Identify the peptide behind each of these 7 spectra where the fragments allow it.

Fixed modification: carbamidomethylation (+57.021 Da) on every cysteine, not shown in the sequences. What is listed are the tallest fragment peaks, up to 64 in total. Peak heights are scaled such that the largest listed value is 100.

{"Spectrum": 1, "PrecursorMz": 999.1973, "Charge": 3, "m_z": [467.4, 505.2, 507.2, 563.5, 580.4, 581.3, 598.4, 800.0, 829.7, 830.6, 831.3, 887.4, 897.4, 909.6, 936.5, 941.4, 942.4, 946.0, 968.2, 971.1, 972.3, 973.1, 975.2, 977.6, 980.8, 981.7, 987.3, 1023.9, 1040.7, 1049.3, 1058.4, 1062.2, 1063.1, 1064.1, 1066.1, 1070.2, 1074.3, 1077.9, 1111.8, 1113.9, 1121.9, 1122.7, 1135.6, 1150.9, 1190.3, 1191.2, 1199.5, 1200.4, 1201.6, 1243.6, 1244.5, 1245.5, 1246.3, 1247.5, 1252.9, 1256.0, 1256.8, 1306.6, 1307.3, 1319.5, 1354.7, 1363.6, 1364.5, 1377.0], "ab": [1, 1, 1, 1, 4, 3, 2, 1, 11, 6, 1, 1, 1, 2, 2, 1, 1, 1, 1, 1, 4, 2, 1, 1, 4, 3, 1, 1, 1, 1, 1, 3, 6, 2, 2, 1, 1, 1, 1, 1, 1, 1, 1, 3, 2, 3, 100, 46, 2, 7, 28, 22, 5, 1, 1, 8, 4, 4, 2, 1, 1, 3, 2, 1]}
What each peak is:
829.7	y14++
1199.5	y21++
1256.0	y22++
1306.6	y23++
1363.6	y24++
909.6	y24+++
598.4	b6
580.4	b6-H2O
Top hit: LGVNTIPGIEEVN(deam)IFKDDSVIHFVNPK, 60%; LGVNTIPGIEEVNIFKDDSVIHFVNPK picked at isotope +1, 25%; LGVNTIPGIEEVNIFKDDSVIHFVN(deam)PK, 5%
The extra dalton could be deamidation or an isotope peak.

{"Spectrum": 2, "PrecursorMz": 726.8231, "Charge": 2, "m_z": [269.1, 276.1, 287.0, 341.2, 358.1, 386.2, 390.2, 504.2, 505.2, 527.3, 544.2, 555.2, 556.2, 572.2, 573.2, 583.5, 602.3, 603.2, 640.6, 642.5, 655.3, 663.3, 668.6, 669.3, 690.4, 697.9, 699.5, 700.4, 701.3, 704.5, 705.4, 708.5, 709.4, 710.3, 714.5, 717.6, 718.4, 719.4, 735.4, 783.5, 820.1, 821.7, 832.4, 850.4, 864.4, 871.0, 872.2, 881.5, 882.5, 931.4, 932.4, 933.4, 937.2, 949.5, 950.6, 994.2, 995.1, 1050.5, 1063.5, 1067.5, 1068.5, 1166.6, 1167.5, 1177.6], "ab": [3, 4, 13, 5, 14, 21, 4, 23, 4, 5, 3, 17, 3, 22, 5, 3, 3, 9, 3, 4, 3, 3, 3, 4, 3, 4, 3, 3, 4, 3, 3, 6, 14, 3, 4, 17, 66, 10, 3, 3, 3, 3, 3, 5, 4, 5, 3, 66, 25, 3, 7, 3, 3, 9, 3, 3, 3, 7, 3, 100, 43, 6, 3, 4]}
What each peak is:
276.1	y2
390.2	y3
504.2	y4
603.2	y5
718.4	y6
881.5	y7
1067.5	y8
1166.6	y9
669.3	y11++
287.0	b3
386.2	b4
572.2	b5
735.4	b6
850.4	b7
949.5	b8
1063.5	b9
1177.6	b10
700.4	y6-H2O
701.3	y6-NH3
864.4	y7-NH3
1050.5	y8-NH3
269.1	b3-H2O
555.2	b5-NH3
832.4	b7-H2O
931.4	b8-H2O
932.4	b8-NH3
358.1	a4
544.2	a5
717.6	parent-H2O++
505.2	y4 isotope
556.2	b5-NH3 isotope
573.2	b5 isotope
719.4	y6 isotope
882.5	y7 isotope
933.4	b8-NH3 isotope
950.6	b8 isotope
1068.5	y8 isotope
1167.5	y9 isotope
Top hit: N(deam)GNVWYDVNNTR, 98%
Mods: deamidation on N1; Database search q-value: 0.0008

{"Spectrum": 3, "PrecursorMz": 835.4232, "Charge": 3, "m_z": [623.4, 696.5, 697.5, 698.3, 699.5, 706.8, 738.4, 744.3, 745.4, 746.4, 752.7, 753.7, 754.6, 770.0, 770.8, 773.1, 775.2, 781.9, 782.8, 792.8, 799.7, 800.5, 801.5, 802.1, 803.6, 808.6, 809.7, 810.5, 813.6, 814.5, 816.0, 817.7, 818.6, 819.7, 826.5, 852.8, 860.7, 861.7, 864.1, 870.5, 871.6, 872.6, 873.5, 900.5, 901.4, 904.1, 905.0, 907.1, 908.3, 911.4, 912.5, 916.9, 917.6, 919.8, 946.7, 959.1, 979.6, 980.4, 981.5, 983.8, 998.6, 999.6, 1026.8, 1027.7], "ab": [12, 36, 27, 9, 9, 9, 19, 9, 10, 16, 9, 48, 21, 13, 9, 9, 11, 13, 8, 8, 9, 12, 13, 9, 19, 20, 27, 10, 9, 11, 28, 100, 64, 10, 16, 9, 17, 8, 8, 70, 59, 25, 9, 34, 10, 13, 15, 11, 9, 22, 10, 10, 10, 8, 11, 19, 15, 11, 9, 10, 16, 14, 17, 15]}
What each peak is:
870.5	y8
998.6	y9
623.4	b11++
753.7	b13++
817.7	b14++
Top hit: AREPMQQAAVYFIQPTPESIAR picked at isotope +1, 50%

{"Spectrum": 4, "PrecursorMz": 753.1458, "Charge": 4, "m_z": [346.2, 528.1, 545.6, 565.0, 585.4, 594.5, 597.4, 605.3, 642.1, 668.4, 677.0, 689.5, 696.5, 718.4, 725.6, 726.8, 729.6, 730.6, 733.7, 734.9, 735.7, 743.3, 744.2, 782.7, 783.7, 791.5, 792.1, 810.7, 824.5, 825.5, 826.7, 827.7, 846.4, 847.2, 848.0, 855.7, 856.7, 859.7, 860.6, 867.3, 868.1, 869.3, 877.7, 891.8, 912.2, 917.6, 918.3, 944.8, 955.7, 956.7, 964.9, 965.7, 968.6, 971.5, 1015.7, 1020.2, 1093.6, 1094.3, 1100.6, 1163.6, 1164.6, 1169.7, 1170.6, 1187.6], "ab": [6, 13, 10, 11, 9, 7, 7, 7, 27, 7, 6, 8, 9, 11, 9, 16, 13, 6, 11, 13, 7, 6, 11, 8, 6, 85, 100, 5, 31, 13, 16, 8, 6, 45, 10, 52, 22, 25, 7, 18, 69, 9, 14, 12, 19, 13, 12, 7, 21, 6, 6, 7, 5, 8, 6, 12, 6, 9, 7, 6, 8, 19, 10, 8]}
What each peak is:
791.5	y15++
528.1	y15+++
855.7	y16++
912.2	y17++
955.7	y18++
729.6	y20+++
597.4	b6
668.4	b7
824.5	b9
971.5	b10
1100.6	b11
1187.6	b12
917.6	b27+++
1163.6	y11-H2O
1164.6	y11-NH3
1169.7	b12-H2O
1020.2	y19++ or b20-H2O++
1170.6	b12-H2O isotope
Top hit: PVTGEIAGVFESIQPSDTDLGAKPPKDIK, 90%
Mods: none; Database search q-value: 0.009

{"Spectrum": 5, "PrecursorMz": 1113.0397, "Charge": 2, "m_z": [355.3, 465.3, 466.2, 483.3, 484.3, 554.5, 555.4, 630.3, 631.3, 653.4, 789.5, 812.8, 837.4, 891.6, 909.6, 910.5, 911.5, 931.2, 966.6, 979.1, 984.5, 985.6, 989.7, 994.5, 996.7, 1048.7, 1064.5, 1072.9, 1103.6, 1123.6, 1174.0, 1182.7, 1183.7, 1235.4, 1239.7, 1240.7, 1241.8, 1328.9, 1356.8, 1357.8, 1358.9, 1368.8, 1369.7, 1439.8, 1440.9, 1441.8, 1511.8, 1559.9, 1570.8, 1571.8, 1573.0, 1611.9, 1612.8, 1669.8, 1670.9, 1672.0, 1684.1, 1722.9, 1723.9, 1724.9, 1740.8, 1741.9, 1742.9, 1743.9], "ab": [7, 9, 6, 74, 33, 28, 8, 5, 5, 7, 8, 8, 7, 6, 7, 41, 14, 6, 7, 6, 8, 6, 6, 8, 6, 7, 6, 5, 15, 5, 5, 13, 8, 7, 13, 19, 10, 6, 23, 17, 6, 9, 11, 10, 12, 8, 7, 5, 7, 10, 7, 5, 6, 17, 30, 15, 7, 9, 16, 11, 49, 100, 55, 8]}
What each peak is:
483.3	y5
554.5	y6
653.4	y7
996.7	y10
1182.7	y12
1239.7	y13
1368.8	y14
1439.8	y15
1611.9	y17
984.5	b12
1570.8	b18
1669.8	b19
1740.8	b20
465.3	y5-H2O
837.4	b11-H2O
966.6	b12-H2O
1722.9	b20-H2O
1723.9	b20-NH3
484.3	y5 isotope
555.4	y6 isotope
985.6	b12 isotope
1183.7	y12 isotope
1612.8	y17 isotope
1724.9	b20-NH3 isotope
Top hit: GQAAAAAATAAEGGEDEVVAPPAAK picked at isotope +2, 90%
Mods: none; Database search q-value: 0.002

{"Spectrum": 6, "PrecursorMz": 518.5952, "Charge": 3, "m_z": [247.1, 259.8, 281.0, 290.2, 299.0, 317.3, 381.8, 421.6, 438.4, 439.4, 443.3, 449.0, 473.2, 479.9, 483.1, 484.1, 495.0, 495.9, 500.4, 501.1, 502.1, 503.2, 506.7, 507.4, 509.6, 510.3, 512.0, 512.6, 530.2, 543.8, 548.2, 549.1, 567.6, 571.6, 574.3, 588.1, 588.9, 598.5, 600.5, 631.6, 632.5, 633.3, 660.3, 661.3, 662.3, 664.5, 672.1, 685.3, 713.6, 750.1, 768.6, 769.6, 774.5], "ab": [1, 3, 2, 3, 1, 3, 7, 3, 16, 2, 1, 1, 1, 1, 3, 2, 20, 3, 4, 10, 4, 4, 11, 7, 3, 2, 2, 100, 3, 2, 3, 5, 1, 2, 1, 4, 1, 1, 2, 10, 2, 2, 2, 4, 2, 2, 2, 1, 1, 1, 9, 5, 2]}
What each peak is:
259.8	y4++
317.3	y5++
381.8	y6++
438.4	y7++
495.0	y8++
588.1	y9++
631.6	y10++
500.4	y4-H2O
501.1	y4-NH3
548.2	b4-NH3
661.3	b5-NH3
512.6	parent-H2O+++
502.1	y4-NH3 isotope
662.3	b5-NH3 isotope
Top hit: QYSWLLEDTKNR picked at isotope +1, 99%
Mods: none; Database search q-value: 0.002

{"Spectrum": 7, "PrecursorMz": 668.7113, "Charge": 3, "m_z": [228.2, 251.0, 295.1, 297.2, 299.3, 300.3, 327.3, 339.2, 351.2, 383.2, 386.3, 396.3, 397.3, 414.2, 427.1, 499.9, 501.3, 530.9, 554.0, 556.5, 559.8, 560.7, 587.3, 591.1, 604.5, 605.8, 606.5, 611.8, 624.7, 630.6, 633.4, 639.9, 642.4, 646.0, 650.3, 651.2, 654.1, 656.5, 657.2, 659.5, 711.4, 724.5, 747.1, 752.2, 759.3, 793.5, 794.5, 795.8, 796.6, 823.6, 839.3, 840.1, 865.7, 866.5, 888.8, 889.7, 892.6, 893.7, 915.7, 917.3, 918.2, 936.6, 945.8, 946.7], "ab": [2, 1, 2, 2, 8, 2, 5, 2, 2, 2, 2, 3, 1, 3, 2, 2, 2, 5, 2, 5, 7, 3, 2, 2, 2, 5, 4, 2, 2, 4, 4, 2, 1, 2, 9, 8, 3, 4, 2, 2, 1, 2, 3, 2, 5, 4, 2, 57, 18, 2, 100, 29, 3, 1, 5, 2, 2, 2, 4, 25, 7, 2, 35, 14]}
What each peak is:
587.3	y5
724.5	y6
823.6	y7
654.1	y12++
747.1	y14++
795.8	y15++
839.3	y16++
917.3	y18++
945.8	y19++
414.2	b5
396.3	b5-H2O
Top hit: IGGVSPADVSALLVHLEVAR picked at isotope +1, 99%
Mods: none; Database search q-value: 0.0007

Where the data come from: The origin of the sample is Chlamydomonas reinhardtii. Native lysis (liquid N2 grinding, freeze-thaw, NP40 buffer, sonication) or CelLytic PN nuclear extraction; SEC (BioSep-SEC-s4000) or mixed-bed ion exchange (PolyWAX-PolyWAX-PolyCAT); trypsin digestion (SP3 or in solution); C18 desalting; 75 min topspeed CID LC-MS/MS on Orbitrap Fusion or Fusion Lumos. Experimental condition: run type: fraction series; strain: UTEX 2337 (cell wall-less); material: whole cells; extract: nuclear extract (CelLytic PN kit); method: size exclusion fractionation (BioSep-SEC-s4000), Orbitrap Fusion; fraction: 34. Peptides were generated by digestion with trypsin. Fragments were measured at unit resolution, so match them within 0.5 m/z.